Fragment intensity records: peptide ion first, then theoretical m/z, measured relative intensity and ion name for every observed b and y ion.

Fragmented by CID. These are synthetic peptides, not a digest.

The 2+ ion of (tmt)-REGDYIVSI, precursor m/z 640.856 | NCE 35
[219.134, 6] "y2"
[318.202, 3] "y3"
[344.185, 27] "b4++"
[386.271, 2] "b1"
[425.716, 13] "b5++"
[482.258, 50] "b6++"
[515.314, 2] "b2"
[531.793, 100] "b7++"
[575.309, 55] "b8++"
[594.350, 3] "y5"
[687.362, 28] "b4"
[850.426, 5] "b5"
[963.510, 20] "b6"
[1062.578, 17] "b7"
[1149.610, 2] "b8"

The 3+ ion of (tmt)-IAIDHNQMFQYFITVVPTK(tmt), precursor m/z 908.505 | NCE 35
[376.276, 5] "y1"
[477.323, 2] "y2"
[574.376, 77] "y3"
[576.805, 3] "b8++"
[642.402, 1] "b4"
[650.339, 2] "b9++"
[673.445, 53] "y4"
[714.369, 8] "b10++"
[772.513, 10] "y5"
[779.461, 1] "b5"
[786.455, 1] "y11++"
[795.900, 10] "b11++"
[869.435, 28] "b12++"
[873.561, 13] "y6"
[893.504, 2] "b6"
[925.977, 32] "b13++"
[976.501, 21] "b14++"
[986.645, 6] "y7"
[1026.035, 22] "b15++"
[1041.556, 1] "y15++"
[1075.569, 100] "b16++"
[1133.713, 3] "y8"
[1174.619, 1] "b18++"
[1427.730, 1] "b10"

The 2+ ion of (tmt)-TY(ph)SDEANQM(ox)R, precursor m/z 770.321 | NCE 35
[322.154, 4] "y2"
[331.218, 6] "b1"
[450.213, 8] "y3"
[483.701, 4] "y8++"
[564.256, 13] "y4"
[574.248, 8] "b2"
[605.216, 2] "y9++"
[635.293, 48] "y5"
[661.280, 15] "b3"
[764.336, 15] "y6"
[776.307, 100] "b4"
[879.362, 4] "y7"
[905.349, 62] "b5"
[966.395, 8] "y8"
[976.386, 33] "b6"
[1090.429, 29] "b7"
[1209.424, 6] "y9"
[1218.488, 22] "b8"
[1365.523, 14] "b9"

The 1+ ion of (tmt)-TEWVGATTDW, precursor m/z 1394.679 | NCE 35
[460.260, 11] "b2"
[646.340, 23] "b3"
[745.408, 32] "b4"
[802.430, 18] "b5"
[873.467, 25] "b6"
[935.426, 2] "y8"
[974.514, 16] "b7"
[1075.562, 7] "b8"
[1190.589, 100] "b9"

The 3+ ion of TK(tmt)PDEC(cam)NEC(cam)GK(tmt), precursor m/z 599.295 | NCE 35
[230.160, 5] "b2++"
[297.168, 9] "y3++"
[361.689, 3] "y4++"
[376.276, 10] "y1"
[400.721, 3] "b5++"
[418.710, 5] "y5++"
[433.297, 57] "y2"
[459.313, 69] "b2"
[480.737, 11] "b6++"
[498.726, 14] "y6++"
[537.758, 16] "b7++"
[563.247, 15] "y7++"
[620.760, 1] "y8++"
[669.287, 100] "y9++"
[671.393, 6] "b4"
[682.295, 36] "b9++"
[710.805, 3] "b10++"
[722.370, 13] "y4"
[800.435, 10] "b5"
[836.413, 8] "y5"
[847.916, 2] "y10++"
[960.466, 7] "b6"
[1074.509, 3] "b7"
[1203.551, 3] "b8"

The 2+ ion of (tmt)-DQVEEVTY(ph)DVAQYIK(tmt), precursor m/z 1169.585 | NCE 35
[345.197, 14] "b1"
[376.276, 60] "y1"
[473.256, 48] "b2"
[489.360, 32] "y2"
[533.311, 1] "y7++"
[572.324, 28] "b3"
[652.423, 46] "y3"
[654.826, 6] "y8++"
[701.367, 61] "b4"
[705.349, 5] "y9++"
[754.884, 4] "y10++"
[780.482, 36] "y4"
[819.405, 3] "y11++"
[830.409, 93] "b5"
[851.519, 60] "y5"
[883.926, 6] "y12++"
[929.478, 84] "b6"
[933.460, 13] "y13++"
[950.587, 100] "y6"
[997.490, 10] "y14++"
[1030.525, 30] "b7"
[1065.614, 44] "y7"
[1273.555, 10] "b8"
[1308.644, 30] "y8"
[1388.582, 78] "b9"
[1409.692, 42] "y9"
[1487.650, 51] "b10"
[1508.760, 45] "y10"
[1558.688, 30] "b11"
[1637.802, 17] "y11"
[1686.746, 37] "b12"
[1766.845, 8] "y12"
[1849.809, 19] "b13"
[1865.914, 19] "y13"
[1962.894, 35] "b14"
[1993.972, 2] "y14"

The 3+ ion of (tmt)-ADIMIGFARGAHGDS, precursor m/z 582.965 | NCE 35
[415.157, 15] "y4"
[416.234, 28] "b2"
[459.215, 5] "y9++"
[486.194, 3] "y5"
[487.726, 8] "y10++"
[529.318, 35] "b3"
[543.216, 5] "y6"
[544.268, 8] "y11++"
[602.839, 10] "b9++"
[631.350, 10] "b10++"
[660.359, 70] "b4"
[666.868, 100] "b11++"
[699.317, 5] "y7"
[723.843, 3] "y14++"
[735.398, 50] "b12++"
[763.909, 12] "b13++"
[770.354, 10] "y8"
[773.443, 15] "b5"
[821.422, 3] "b14++"
[830.464, 20] "b6"
[917.422, 8] "y9"
[974.444, 23] "y10"
[1087.528, 5] "y11"

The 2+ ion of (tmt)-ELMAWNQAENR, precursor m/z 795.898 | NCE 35
[289.162, 38] "y2"
[359.213, 77] "b1"
[366.175, 4] "y6++"
[418.204, 5] "y3"
[472.297, 78] "b2"
[489.242, 16] "y4"
[603.337, 89] "b3"
[617.300, 14] "y5"
[674.374, 100] "b4"
[731.343, 41] "y6"
[860.454, 49] "b5"
[917.422, 74] "y7"
[974.497, 34] "b6"
[988.460, 86] "y8"
[1102.555, 42] "b7"
[1119.500, 76] "y9"
[1173.592, 24] "b8"
[1232.584, 78] "y10"
[1302.635, 68] "b9"
[1416.678, 24] "b10"

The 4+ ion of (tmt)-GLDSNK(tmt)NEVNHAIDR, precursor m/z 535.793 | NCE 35
[175.119, 11] "y1"
[287.192, 2] "b1"
[290.146, 1] "y2"
[306.167, 20] "y5++"
[318.498, 1] "y8+++"
[356.512, 1] "y9+++"
[363.188, 11] "y6++"
[400.276, 5] "b2"
[403.230, 26] "y3"
[412.722, 13] "y7++"
[474.267, 50] "y4"
[475.598, 13] "y10+++"
[477.244, 4] "y8++"
[513.613, 5] "y11+++"
[515.303, 44] "b3"
[537.321, 2] "b6++"
[542.623, 6] "y12+++"
[556.302, 38] "b11+++"
[579.981, 39] "b12+++"
[580.966, 2] "y13+++"
[594.343, 20] "b7++"
[602.335, 4] "b4"
[611.326, 25] "y5"
[617.676, 10] "b13+++"
[618.660, 4] "y14+++"
[656.018, 59] "b14+++"
[658.864, 100] "b8++"
[708.398, 41] "b9++"
[712.894, 1] "y10++"
[716.378, 9] "b5"
[725.369, 51] "y6"
[765.420, 56] "b10++"
[824.437, 6] "y7"
[833.949, 2] "b11++"
[953.480, 1] "y8"